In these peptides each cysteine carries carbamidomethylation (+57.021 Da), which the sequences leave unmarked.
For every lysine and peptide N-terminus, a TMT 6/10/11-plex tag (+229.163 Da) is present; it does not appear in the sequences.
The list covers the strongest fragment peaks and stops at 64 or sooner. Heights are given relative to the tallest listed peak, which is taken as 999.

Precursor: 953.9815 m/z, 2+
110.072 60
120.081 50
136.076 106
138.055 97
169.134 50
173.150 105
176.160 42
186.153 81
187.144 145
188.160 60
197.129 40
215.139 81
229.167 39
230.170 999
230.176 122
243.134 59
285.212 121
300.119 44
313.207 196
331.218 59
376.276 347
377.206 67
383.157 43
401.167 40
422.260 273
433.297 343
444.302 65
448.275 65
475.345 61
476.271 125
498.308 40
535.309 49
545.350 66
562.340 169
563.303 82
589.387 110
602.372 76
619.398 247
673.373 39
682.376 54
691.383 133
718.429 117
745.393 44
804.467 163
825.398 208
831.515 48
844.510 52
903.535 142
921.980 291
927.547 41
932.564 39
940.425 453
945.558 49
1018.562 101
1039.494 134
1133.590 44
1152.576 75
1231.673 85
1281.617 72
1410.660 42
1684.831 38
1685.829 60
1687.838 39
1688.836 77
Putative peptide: M(+15.99)YSFDDVLEEGK (confident)
Calculated mass: 1905.9436 Da | Error: +2.6 ppm | Cleavages seen: 9 of 11 | Taxon: Homo sapiens | Neutral mass: 1905.948 Da | Residues whose order the peaks leave open: Y2-F4
Marked peaks: 120.081 [F immonium] | 136.076 [Y immonium] | 230.170 [whole tag] | 376.276 [y1] | 377.206 [b1] | 433.297 [y2] | 476.271 [b2-CH4SO] | 562.340 [y3] | 563.303 [b3-CH4SO] | 673.373 [y4-H2O] | 691.383 [y4] | 804.467 [y5] | 825.398 [b5-CH4SO] | 903.535 [y6] | 921.980 [p-CH4SO^2+] | 940.425 [b6-CH4SO] | 1018.562 [y7] | 1039.494 [b7-CH4SO] | 1133.590 [y8] | 1152.576 [b8-CH4SO] | 1281.617 [b9-CH4SO] | 1410.660 [b10-CH4SO]

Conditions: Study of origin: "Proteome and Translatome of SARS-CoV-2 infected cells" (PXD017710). The sample was obtained from Homo sapiens. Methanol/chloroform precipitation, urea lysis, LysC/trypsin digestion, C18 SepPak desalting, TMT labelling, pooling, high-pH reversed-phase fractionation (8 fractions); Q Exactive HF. Sample conditions: run type: fraction series; material: cells; fraction: 3. The proteins underwent trypsin digestion. Instrument: Q Exactive HF; fragmentation: HCD.